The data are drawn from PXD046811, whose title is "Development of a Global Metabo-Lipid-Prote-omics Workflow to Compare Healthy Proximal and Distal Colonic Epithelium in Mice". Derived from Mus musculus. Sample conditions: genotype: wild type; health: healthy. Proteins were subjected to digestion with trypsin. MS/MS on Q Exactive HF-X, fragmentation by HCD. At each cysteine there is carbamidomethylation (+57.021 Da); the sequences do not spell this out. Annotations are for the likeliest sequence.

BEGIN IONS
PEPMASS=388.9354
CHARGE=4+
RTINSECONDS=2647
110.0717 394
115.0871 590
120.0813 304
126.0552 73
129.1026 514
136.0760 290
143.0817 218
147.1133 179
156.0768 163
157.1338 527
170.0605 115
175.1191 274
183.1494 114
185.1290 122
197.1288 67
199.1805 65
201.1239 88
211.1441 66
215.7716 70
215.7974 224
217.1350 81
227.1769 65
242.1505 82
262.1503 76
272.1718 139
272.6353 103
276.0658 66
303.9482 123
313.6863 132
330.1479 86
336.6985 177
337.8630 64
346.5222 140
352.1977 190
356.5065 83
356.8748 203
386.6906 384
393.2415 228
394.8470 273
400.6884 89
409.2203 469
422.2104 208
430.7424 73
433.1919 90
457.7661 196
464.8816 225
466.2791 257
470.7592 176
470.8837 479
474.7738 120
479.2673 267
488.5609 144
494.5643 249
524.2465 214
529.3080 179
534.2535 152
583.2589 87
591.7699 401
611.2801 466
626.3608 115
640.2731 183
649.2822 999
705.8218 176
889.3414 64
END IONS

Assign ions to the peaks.
- 649.2822: y10²⁺
- 115.0871: a2
- 157.1338: int(AL-CO)
- 470.8837: y11³⁺
- 409.2203: y3
- 611.2801: y5
- 591.7699: y9²⁺
- 110.0717: Imm-H
- 120.0813: Imm-F
- 136.0760: Imm-Y
- 175.1191: y1
- 394.8470: y9³⁺
- 494.5643: y12³⁺
- 143.0817: b2
- 524.2465: y4
- 640.2731: y10-H2O²⁺
- 705.8218: y11²⁺
- 534.2535: y8²⁺
- 185.1290: int(AL)
- 433.1919: y10³⁺
- 583.2589: y9-NH3²⁺
- 356.5065: y8³⁺
- 262.1503: y2

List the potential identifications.
AALDDRYHSDFSR - confident, 99%

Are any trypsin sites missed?
Yes, 1; the enzyme did not cut after R6.

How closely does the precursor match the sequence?
We calculate m/z 388.9339, so the error is +3.8 ppm.

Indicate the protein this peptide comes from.
Scaffold attachment factor B1 (Safb, D3YXK2), residues 752 to 764.